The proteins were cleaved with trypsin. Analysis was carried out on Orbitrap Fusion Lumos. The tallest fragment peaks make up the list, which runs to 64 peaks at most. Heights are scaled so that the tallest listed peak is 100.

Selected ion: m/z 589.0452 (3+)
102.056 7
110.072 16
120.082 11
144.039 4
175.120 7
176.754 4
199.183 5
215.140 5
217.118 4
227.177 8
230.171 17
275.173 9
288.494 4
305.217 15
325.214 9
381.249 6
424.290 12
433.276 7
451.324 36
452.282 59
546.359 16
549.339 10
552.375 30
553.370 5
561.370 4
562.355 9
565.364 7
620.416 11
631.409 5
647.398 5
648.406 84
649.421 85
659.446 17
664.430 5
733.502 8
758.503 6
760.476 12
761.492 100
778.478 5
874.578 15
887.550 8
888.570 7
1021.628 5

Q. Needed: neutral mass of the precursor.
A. 1764.114 Da, obtained as 3 × (m/z − 1.00728).

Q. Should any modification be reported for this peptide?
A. Modified: yes (a TMTpro tag on the N-terminus and a TMTpro tag on K10).

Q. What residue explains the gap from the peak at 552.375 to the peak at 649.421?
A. A residue mass of 97.053, that of proline (P), matches the observed gap of 97.046.

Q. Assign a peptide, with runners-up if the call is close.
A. {"[+304.2071]-FPVLILEPTK[+304.2071]": "very strong, 99%"}

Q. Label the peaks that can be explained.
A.
- 102.056: E immonium
- 120.082: F immonium
- 199.183: int(LI-CO)
- 227.177: int(LI)
- 305.217: tag ion
- 325.214: y3²⁺
- 424.290: a1
- 451.324: y1
- 452.282: b1
- 549.339: b2
- 552.375: y2
- 620.416: a3
- 631.409: y3-H2O
- 648.406: b3
- 649.421: y3
- 733.502: a4
- 761.492: b4
- 778.478: y4
- 874.578: b5

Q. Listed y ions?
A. y1, y2, y3 and y4.

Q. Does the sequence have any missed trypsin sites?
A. None present.

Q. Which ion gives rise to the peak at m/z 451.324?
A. m/z 451.324 is identified as y1, representing the last residue (K), charge 1+.